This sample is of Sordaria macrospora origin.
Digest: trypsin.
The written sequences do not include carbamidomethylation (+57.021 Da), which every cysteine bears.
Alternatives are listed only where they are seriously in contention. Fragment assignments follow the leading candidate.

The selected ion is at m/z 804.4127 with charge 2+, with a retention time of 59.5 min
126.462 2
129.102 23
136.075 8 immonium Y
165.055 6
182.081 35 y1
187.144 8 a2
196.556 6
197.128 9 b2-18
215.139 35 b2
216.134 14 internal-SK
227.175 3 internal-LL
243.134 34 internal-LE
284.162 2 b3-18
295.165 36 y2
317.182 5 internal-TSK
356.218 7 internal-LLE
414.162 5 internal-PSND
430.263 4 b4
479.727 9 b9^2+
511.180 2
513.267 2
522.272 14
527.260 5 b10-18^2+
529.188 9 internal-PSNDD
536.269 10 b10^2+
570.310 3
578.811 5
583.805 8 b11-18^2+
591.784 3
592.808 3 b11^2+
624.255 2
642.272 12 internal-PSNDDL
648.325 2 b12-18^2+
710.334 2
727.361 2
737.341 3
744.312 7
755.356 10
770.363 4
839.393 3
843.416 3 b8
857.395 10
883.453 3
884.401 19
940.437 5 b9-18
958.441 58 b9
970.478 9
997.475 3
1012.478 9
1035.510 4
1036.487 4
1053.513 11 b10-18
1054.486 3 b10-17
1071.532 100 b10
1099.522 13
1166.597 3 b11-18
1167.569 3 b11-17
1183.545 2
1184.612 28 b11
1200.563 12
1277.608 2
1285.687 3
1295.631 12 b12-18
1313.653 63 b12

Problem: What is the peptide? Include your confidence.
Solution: LTSKPSNDDLLEIY
Confidence: 99%

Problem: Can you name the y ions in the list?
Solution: y1 and y2.

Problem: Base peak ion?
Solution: The peak at m/z 1071.532 is assigned to b10, which represents the first 10 residues (LTSKPSNDDL), charge 1+.